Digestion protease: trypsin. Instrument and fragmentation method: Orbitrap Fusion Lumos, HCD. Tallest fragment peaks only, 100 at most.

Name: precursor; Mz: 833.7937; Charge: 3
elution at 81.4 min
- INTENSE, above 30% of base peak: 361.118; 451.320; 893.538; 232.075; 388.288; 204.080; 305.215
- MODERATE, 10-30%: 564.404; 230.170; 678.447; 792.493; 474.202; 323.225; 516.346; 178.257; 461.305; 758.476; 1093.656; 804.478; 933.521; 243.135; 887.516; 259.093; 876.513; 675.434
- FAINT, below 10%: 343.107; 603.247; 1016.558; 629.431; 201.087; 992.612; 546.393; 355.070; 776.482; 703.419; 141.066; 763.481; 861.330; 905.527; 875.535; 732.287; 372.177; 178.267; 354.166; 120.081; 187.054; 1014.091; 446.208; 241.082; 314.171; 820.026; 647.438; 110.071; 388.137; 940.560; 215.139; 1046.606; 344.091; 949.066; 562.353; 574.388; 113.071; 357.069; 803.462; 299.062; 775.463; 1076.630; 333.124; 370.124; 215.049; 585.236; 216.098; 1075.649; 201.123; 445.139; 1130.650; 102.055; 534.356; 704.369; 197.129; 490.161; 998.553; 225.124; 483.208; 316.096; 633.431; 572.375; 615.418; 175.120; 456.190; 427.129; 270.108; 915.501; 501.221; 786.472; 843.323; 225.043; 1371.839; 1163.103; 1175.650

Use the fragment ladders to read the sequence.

Precursor record: m/z 833.7937 | charge 3+ | neutral mass 2498.359 Da.

y series, read from the C-terminus, beginning at water plus a proton (19.018):
y1 451.320: +432.302 = K(+304.21)
y2 564.404: +113.084 = L/I
y3 678.447: +114.043 = N
y4 792.493: +114.046 = N
y5 893.538: +101.045 = T
y6 992.612: +99.074 = V
y7 1093.656: +101.044 = T
Mass difference, last y ion to MH+: 1405.71 = an unassigned stretch

Start at 1.007 (a proton) and follow the b series from the N-terminus:
b2 232.075: +231.068 = a gap that could be A + C(+57.02)
b3 361.118: +129.043 = E
b4 474.202: +113.084 = L/I
b5 603.247: +129.045 = E
b6 732.287: +129.040 = E
b7 861.330: +129.043 = E

b 861.330 plus y 1093.656 differs from the neutral mass plus two protons by 545.39 = a gap that could be K(+304.21) + L/I

So far the sequence reads {231.068}ELEEE{545.39}TVTNNLK[TMTpro], with masses in place of the unread parts. Each L may be isoleucine.

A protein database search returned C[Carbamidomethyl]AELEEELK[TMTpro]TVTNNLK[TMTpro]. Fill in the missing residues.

The gap of 231.068 is C[Carbamidomethyl]A, calculated 231.068.
The gap of 545.39 is LK[TMTpro], calculated 545.386.
Whole peptide: calculated 2498.355 Da, measured 2498.359.

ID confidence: 99%
Assignments: 451.320 -> y1+, 564.404 -> y2+, 678.447 -> y3+, 792.493 -> y4+, 893.538 -> y5+, 992.612 -> y6+, 1093.656 -> y7+, 763.481 -> y8++, 820.026 -> y9++, 949.066 -> y11++, 232.075 -> b2+, 361.118 -> b3+, 474.202 -> b4+, 603.247 -> b5+, 732.287 -> b6+, 861.330 -> b7+, 546.393 -> y2-H2O+, 775.463 -> y4-NH3+, 875.535 -> y5-H2O+, 876.513 -> y5-NH3+, 1075.649 -> y7-H2O+, 1076.630 -> y7-NH3+, 940.560 -> y11-NH3++, 343.107 -> b3-H2O+, 456.190 -> b4-H2O+, 585.236 -> b5-H2O+, 843.323 -> b7-H2O+, 204.080 -> a2+, 333.124 -> a3+, 446.208 -> a4+, 201.087 -> int AE, 201.123 -> int TV, 215.139 -> int EL-CO, 216.098 -> int TN, 225.124 -> int EL-H2O, 241.082 -> int EE-H2O, 243.135 -> int EL, 259.093 -> int EE, 314.171 -> int AEL, 354.166 -> int ELE-H2O, 370.124 -> int EEE-H2O, 372.177 -> int ELE, 388.137 -> int EEE, 501.221 -> int ELEE, 516.346 -> int K[TMTpro]T-H2O, 534.356 -> int K[TMTpro]T, 615.418 -> int K[TMTpro]TV-H2O, 629.431 -> int LK[TMTpro]T-H2O, 633.431 -> int K[TMTpro]TV, 647.438 -> int LK[TMTpro]T, 675.434 -> int ELK[TMTpro], 776.482 -> int ELK[TMTpro]T, 804.478 -> int EELK[TMTpro], 102.055 -> imm. E, 305.215 -> tag ion